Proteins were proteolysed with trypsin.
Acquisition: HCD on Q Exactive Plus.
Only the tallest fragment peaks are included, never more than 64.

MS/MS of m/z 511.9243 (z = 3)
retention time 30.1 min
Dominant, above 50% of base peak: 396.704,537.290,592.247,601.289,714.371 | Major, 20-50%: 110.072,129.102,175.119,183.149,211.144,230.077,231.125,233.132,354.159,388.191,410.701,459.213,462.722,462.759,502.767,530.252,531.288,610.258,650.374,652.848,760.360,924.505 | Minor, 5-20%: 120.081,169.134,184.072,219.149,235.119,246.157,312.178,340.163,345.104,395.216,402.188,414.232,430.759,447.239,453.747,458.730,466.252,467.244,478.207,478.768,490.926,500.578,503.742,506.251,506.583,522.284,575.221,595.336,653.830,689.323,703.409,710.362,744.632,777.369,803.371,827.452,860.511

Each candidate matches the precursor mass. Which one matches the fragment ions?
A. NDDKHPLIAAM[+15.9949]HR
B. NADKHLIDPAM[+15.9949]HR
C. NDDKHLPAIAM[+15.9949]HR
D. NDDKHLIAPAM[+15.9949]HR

The answer is NDDKHPLIAAM[+15.9949]HR, option A. b and y ions matched in the spectrum: 21 for A, 6 for B, 16 for C and 14 for D.

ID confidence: high
Fragment matches:
175.119	y_1
312.178	y_2
459.213	y_3
530.252	y_4
601.289	y_5
714.371	y_6
827.452	y_7
414.232	y_7(2+)
924.505	y_8
462.759	y_8(2+)
531.288	y_9(2+)
595.336	y_10(2+)
652.848	y_11(2+)
710.362	y_12(2+)
230.077	b_2
345.104	b_3
610.258	b_5
354.159	b_6(2+)
410.701	b_7(2+)
467.244	b_8(2+)
502.767	b_9(2+)
395.216	y_3-CH4SO
466.252	y_4-CH4SO
537.290	y_5-CH4SO
650.374	y_6-CH4SO
860.511	y_8-CH4SO
430.759	y_8-CH4SO(2+)
592.247	b_5-H2O
803.371	b_7-NH3
402.188	b_7-NH3(2+)
458.730	b_8-NH3(2+)
506.251	prec-NH3(3+)
183.149	internal PL-CO
211.144	internal PL
235.119	internal HP
110.072	immonium H
506.583	prec-NH3(3+) 13C